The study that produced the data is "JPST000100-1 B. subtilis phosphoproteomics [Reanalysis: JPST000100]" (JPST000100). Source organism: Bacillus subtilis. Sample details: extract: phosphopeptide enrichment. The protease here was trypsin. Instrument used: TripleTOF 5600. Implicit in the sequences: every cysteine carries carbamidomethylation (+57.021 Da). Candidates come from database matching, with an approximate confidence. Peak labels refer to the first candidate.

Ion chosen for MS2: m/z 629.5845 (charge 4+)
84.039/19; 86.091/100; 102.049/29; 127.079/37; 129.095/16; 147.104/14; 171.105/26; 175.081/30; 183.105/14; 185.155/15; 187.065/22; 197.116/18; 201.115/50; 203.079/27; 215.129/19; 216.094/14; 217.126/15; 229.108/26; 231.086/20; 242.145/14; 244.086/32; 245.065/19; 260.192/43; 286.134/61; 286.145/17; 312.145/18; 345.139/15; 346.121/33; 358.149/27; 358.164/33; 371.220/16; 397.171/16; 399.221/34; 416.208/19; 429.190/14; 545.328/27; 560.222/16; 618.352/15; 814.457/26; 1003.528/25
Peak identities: 260.192 y(2); 545.328 y(5); 1003.528 y(9)
Assignment: AMLEDIAVLTGGEVITEDLGLDLK
Confidence in the match: 60%
Other contenders: none
Neutral mass: 2514.309 Da